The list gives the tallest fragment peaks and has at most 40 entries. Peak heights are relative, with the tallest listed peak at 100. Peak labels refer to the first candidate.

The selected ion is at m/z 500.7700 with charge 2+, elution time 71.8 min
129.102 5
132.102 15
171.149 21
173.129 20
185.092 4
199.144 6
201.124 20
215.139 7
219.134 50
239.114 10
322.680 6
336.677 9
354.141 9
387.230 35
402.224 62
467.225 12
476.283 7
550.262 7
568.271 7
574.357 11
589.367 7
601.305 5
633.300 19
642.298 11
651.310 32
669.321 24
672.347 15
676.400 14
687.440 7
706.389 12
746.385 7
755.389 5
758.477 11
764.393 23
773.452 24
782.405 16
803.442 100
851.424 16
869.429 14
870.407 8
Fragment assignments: 132.10 is y1, 201.12 is y2-H2O, 219.13 is y2, 239.11 is b2, 354.14 is b3, 467.23 is b4, 550.26 is b5-H2O, 568.27 is b5, 651.31 is b6-H2O, 669.32 is b6, 764.39 is b7-H2O, 782.41 is b7, 851.42 is b8-H2O, 869.43 is b8
Best candidate: THDITTISI
Match confidence: 99%
PTMs: none | Elemental formula: C43H73N11O16 | Theoretical neutral mass: 999.5237 Da | Cleavages seen: 7 of 8 | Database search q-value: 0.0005 | Protein match: Ferry endosomal RAB5 effector complex subunit 3 (FERRY3, Q9NQ89) | Position in protein: 462-470 | Precursor neutral mass: 999.525 Da | Order not shown by the fragments: T1-H2

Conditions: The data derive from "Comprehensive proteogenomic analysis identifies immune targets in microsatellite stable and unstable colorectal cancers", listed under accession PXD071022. Species of origin: Homo sapiens. Conditions of this sample: material: primary tumor tissue (colon); clinical group: colorectal adenocarcinoma; extract: HLA class I peptides (W6/32 immunoprecipitation). The analysis was done without digesting the sample with a protease. Source instrument: Orbitrap Ascend.